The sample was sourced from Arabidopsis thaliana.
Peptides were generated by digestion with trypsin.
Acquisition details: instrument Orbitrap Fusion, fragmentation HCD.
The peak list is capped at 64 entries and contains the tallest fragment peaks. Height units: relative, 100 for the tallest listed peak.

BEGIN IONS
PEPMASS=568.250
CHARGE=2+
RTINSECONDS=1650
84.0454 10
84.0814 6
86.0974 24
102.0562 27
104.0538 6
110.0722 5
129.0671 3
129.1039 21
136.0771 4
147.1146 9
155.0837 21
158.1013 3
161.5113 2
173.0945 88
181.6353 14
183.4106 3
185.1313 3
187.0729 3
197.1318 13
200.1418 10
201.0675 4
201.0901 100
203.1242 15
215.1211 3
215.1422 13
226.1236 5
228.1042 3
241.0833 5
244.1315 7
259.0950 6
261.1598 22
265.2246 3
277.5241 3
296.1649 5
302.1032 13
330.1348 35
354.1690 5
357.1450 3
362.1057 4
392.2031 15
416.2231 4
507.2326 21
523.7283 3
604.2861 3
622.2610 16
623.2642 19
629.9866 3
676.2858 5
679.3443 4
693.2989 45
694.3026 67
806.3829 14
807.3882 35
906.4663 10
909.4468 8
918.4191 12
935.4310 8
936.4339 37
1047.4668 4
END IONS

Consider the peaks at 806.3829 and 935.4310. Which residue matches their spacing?
The peaks are 129.0481 apart, matching glutamate (E) with residue mass 129.0426.

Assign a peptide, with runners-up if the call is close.
#1 AEEIADDMNK (confidence 99%)

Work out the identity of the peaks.
- E-H2O immonium, 84.0454
- K-NH3 immonium, 84.0814
- L/I immonium, 86.0974
- E immonium, 102.0562
- M immonium, 104.0538
- y1-H2O, 129.1039
- y1, 147.1146
- a2, 173.0945
- IA internal, 185.1313
- AD internal, 187.0729
- b2, 201.0901
- y2-NH3, 244.1315
- EE internal, 259.0950
- y2, 261.1598
- ADD internal, 302.1032
- b3, 330.1348
- DDM internal, 362.1057
- y3, 392.2031
- y4, 507.2326
- y5, 622.2610
- y6, 693.2989
- y7, 806.3829
- y8, 935.4310

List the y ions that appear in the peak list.
y1, y2, y3, y4, y5, y6, y7 and y8.

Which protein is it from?
Protein TIC 56, chloroplastic (TIC56, Q7Y1W1), residues 133 to 142; number of other genes with the same peptide: 2.